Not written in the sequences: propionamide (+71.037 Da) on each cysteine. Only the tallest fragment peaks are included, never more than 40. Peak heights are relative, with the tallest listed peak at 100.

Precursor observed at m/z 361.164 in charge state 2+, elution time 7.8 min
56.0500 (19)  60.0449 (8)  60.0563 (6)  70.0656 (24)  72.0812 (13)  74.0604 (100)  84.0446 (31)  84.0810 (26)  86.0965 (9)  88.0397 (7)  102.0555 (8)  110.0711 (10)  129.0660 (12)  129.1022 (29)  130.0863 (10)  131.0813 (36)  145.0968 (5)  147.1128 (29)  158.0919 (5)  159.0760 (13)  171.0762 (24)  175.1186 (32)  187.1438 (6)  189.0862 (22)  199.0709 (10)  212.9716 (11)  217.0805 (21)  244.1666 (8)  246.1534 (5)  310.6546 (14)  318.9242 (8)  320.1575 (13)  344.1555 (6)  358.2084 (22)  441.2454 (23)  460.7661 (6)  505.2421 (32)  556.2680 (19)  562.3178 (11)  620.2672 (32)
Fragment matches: 147.1128 is y1 +K, 244.1666 is y2 +P, 358.2084 is y4 +GG, 505.2421 is y5 +M[+15.9949], 620.2672 is y6 +D, 217.0805 is b2 +TD, 129.1022 is y1-H2O, 130.0863 is y1-NH3, 441.2454 is y5-CH4SO, 556.2680 is y6-CH4SO, 199.0709 is b2-H2O, 74.0604 is a1, 189.0862 is a2, 70.0656 is imm. P, 84.0810 is imm. K-NH3, 88.0397 is imm. D
Sequences that fit:
  TDM[+15.9949]GGPK	99%
PTMs: oxidation on M3
Formula: C28H48N8O12S
Calculated monoisotopic mass: 720.3112 Da
Explained intensity: 57%
Backbone bonds with an ion: 5 of 6
Protein match: Carbonyl reductase [NADPH] 1 (CBR1, Q3SZD7)
Position in protein: 233-239
Neutral mass: 720.313 Da

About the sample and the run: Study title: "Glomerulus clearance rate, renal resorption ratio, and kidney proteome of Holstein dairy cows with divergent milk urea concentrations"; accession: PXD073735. Species: Bos taurus. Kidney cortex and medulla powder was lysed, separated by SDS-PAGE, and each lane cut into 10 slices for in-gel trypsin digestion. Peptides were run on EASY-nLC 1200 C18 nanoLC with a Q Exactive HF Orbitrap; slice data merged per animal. Conditions of this sample: strain: German Holstein; material: kidney cortex and medulla; medium: total mixed ration, 15% crude protein. Peptides were generated by digestion with trypsin. MS instrument: Q Exactive HF.